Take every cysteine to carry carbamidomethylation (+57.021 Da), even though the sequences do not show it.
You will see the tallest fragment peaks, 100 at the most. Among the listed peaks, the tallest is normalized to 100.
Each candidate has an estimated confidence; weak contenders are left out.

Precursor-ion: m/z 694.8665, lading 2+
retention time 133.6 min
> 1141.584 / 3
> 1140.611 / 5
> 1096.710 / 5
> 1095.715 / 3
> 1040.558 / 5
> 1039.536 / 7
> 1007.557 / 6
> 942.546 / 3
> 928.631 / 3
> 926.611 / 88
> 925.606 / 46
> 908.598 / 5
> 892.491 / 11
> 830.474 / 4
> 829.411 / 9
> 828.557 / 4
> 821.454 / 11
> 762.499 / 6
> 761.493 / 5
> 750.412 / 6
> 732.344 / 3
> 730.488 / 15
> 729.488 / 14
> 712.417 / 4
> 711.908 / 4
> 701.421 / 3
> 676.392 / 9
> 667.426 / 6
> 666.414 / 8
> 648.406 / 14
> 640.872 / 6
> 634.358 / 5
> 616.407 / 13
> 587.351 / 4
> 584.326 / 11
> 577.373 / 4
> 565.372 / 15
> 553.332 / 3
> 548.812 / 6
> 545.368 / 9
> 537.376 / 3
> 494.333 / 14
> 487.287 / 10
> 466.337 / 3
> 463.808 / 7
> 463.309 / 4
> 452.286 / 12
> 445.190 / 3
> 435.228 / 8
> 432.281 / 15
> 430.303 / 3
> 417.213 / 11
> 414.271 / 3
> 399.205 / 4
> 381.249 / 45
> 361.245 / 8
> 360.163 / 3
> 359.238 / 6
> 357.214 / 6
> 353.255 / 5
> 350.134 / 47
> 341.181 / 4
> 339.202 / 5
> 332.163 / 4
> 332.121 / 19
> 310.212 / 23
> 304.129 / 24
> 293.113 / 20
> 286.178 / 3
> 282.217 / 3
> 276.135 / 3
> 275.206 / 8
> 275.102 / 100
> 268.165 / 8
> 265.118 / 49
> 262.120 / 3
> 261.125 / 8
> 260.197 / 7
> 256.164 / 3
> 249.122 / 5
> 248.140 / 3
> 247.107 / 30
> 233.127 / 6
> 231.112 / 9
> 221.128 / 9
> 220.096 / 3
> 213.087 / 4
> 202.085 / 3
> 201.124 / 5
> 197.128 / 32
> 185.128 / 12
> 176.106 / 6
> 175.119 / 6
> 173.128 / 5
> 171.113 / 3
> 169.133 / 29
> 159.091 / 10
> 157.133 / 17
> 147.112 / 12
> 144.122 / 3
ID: FTTFAAYLDALR (high, 90%)
Calculated monoisotopic mass: 1387.7136 Da | Precursor error: +3.5 ppm | Intensity explained: 7% | Backbone bonds with an ion: 7 of 11 | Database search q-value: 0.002 | From protein: N-acyl-D-amino-acid deacylase (Rmet_5093, Q1LD24) | Organism: Cupriavidus metallidurans
Fragment annotation:
175.119	y1
221.128	a2
231.112	b2-H2O
249.122	b2
332.163	b3-H2O
359.238	y3
587.351	y5
750.412	y6
821.454	y7
892.491	y8
1140.611	y10
Likely co-fragmented peptide: EYGIPVIAIATLK, charge 2, m/z 694.41; its peaks: y1 147.112, y2 260.197, b2 293.113, b3 350.134, y3 361.245, y4 432.281, y5 545.368, y6 616.407, y7 729.488, y8 828.557, y9 925.606, y11 1095.715

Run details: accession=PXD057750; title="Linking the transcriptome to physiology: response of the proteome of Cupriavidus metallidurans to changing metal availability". The sample derives from Cupriavidus metallidurans CH34. Cleaved with trypsin. MS instrument: Orbitrap Exploris 480 | fragmentation: HCD.